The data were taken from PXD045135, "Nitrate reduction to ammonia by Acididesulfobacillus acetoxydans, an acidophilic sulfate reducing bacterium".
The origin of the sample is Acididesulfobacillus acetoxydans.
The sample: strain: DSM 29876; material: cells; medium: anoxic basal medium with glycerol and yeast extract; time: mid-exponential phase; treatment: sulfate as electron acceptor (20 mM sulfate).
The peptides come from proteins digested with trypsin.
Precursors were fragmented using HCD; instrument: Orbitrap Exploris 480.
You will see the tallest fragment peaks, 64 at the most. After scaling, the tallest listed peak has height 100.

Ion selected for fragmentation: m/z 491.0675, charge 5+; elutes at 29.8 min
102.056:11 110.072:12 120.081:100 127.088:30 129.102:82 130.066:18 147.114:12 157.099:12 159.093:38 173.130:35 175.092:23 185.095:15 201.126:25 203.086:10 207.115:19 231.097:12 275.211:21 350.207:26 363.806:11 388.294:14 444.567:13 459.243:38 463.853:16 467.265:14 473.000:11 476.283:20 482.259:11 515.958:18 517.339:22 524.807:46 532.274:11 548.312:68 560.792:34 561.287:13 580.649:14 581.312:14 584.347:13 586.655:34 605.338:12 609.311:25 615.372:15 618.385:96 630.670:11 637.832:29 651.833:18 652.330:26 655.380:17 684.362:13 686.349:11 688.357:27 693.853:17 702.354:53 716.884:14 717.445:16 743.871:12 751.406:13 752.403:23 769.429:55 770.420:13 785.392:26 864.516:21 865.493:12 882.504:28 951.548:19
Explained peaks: 147.114 (y(1)); 275.211 (y(2)); 388.294 (y(3)); 517.339 (y(4)); 618.385 (y(5)); 717.445 (y(6)); 864.516 (y(7)); 951.548 (y(8)); 476.283 (y(8) 2+); 524.807 (y(9) 2+); 350.207 (y(9) 3+); 684.362 (b(6)); 532.274 (b(9) 2+); 560.792 (b(10) 2+); 609.311 (b(11) 2+); 702.354 (b(12) 2+); 129.102 (y(1)-H2O); 467.265 (y(8)-H2O 2+); 785.392 (b(14)-H2O 2+); 157.099 (internal-PS-CO); 173.130 (internal-VT-CO); 185.095 (internal-PS); 201.126 (internal-VT); 231.097 (internal-TE); 102.056 (Imm-E); 110.072 (Imm-H); 120.081 (Imm-F); 159.093 (Imm-W)
Call: TPKLDELEHGPWPSFVTEIKK
Probability: 99%
Lower-ranked matches: -
Molecular formula: C114H175N27O33
Error: +6.7 ppm
Intensity explained: 53%
Bond coverage: 13 of 20
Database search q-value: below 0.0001
Measured neutral mass: 2450.301 Da
Residues whose order the peaks leave open: T1-E6, L7-H9